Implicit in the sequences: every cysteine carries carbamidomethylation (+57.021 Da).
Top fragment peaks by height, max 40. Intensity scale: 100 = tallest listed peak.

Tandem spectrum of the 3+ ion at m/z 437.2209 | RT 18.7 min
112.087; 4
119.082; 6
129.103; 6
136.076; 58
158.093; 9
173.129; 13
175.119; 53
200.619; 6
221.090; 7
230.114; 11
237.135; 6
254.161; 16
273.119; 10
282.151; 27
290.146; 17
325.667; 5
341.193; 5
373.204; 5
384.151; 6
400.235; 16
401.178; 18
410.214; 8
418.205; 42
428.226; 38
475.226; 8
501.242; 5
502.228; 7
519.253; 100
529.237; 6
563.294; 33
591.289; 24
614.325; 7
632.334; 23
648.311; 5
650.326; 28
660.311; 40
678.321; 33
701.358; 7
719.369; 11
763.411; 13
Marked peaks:
y(1) +R 175.12
y(2) +D 290.15
y(3) +Q 418.21
y(4) +T 519.25
y(5) +L 632.33
y(6) +S 719.37
b(2) +PR 254.16
b(3) +S 341.19
b(4) +S 428.23
b(5) +Y 591.29
b(6) +S 678.32
y(1)-NH3 158.09
y(2)-NH3 273.12
y(3)-NH3 401.18
y(4)-H2O 501.24
y(4)-NH3 502.23
y(5)-H2O 614.33
y(6)-H2O 701.36
b(2)-NH3 237.14
b(4)-H2O 410.21
b(6)-H2O 660.31
a(5) 563.29
a(6) 650.33
int(TQ) 230.11
R-NH3 immonium 112.09
Y immonium 136.08
Matches:
1. PRSSYSLTQDR | 99%
PTMs: none; Molecular formula: C54H88N18O20; Matched intensity: 83%; Backbone bonds with an ion: 9 of 10; Precursor neutral mass: 1308.641 Da; Order not fixed by the main ion series: P1-R2

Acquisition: Sample details: run type: standard. Ion dissociation was performed by HCD. Origin: chemical peptide synthesis.